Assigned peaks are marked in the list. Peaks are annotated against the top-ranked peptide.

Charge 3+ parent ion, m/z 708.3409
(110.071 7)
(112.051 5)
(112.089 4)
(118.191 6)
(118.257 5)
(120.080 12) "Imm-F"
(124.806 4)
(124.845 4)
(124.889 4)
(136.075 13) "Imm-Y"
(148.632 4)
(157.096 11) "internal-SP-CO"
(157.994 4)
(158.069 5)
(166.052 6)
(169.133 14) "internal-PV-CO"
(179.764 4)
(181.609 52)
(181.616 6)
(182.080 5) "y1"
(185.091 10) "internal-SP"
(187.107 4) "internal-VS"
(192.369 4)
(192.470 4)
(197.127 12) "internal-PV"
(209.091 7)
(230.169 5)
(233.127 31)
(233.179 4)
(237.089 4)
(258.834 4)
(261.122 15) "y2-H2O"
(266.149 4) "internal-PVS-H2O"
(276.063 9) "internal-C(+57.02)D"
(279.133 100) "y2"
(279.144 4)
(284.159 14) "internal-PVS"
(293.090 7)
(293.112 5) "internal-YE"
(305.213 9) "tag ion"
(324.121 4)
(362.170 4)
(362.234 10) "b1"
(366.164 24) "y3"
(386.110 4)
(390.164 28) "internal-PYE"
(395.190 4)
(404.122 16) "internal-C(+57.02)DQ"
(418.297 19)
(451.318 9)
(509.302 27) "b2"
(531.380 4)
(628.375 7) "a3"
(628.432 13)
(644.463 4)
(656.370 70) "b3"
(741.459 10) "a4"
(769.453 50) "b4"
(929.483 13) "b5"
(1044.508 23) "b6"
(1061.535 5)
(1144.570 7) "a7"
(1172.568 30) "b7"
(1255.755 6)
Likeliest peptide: (+304.21)-GFFIC(+57.02)DQPYEPVSPY
Probability: 0.99
Formula: C94[13C]7H140N18[15N]2O28S
Theoretical neutral mass: 2122.0042 Da
Precursor mass error: -1.6 ppm
Share of listed intensity explained: 67%
Bond coverage: 10 of 14
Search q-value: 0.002
Source protein: Bifunctional glutamate/proline--tRNA ligase (EPRS1, P07814)
Protein positions: 676-690
Species: Homo sapiens
Cleavage: one end was not made by the enzyme

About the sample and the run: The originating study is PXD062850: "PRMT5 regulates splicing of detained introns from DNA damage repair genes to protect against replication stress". Material from Homo sapiens was analysed. Sample details: material: Merkel cell carcinoma cells. Enzyme: trypsin. The instrument was Orbitrap Eclipse, and the fragmentation method was HCD.